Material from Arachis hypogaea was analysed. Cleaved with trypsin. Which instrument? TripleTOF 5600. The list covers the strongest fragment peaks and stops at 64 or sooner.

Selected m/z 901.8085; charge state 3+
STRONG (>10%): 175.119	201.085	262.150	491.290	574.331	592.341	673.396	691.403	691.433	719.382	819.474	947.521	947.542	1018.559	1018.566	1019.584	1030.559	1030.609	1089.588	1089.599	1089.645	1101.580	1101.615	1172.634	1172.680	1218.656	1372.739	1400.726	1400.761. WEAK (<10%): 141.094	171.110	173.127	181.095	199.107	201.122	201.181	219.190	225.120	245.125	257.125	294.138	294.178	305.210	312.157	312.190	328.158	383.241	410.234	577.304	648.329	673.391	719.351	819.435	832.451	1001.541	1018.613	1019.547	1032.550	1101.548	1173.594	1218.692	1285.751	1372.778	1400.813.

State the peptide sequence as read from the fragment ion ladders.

The uncharged mass of the precursor at m/z 901.8085 (3+) is 2702.404 Da.

The y-ion series, read from the C-terminus, with a start of 19.018 (water plus a proton):
y1 175.119: +156.101 = R
y2 262.150: +87.031 = S
y? 577.304: +315.154 = a stretch that the mass alone does not identify
y? 648.329: +71.025 = A
y? 719.382: +71.053 = A
y? 832.451: +113.069 = L/I
y? 1030.559: +198.108 = maybe P + T; order not shown
y? 1101.580: +71.021 = A
y? 1172.634: +71.054 = A
y? 1372.739: +200.105 = maybe L/I + S, or T + V; order not shown
Taking the last y ion from MH+ leaves 1330.67 = a stretch that the mass alone does not identify

b series read N-terminus first; origin at a proton (1.007):
b1 491.290: +490.283 = W with the terminal +304.21
b2 592.341: +101.051 = T
b3 691.403: +99.062 = V
b4 819.474: +128.071 = Q
b5 947.521: +128.047 = Q
b6 1018.559: +71.038 = A
b7 1089.599: +71.040 = A
b8 1218.656: +129.057 = E

Joining the ladders at b 1218.656 and y 1372.739: 113.02 = L/I

Putting the steps together: (itraq8)-WTVQQAAEL(200.105 Da)AA(198.108 Da)LAA(315.154 Da)SR. This is not a full sequence. L = Leu or Ile.

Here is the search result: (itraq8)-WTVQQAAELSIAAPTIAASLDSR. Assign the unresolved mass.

- SI: calculated 200.116, observed 200.105
- PT: calculated 198.100, observed 198.108
- SLD: calculated 315.143, observed 315.154
Total: 2702.455 Da calculated, 2702.404 Da from the precursor.

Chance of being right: 0.99
What each peak is: 175.119: y1+, 262.150: y2+, 577.304: y5+, 648.329: y6+, 719.382: y7+, 832.451: y8+, 1030.559: y10+, 1101.580: y11+, 1172.634: y12+, 1372.739: y14+, 491.290: b1+, 592.341: b2+, 691.403: b3+, 819.474: b4+, 947.521: b5+, 1018.559: b6+, 1089.599: b7+, 1218.656: b8+, 245.125: y2-NH3+, 574.331: b2-H2O+, 673.396: b3-H2O+, 1001.541: b6-NH3+, 1400.761: b10-H2O+, 173.127: internal TV-CO, 181.095: internal PT-H2O, 199.107: internal PT, 201.122: internal TV, 257.125: internal QQ, 312.190: internal PTI, 305.210: cleaved tag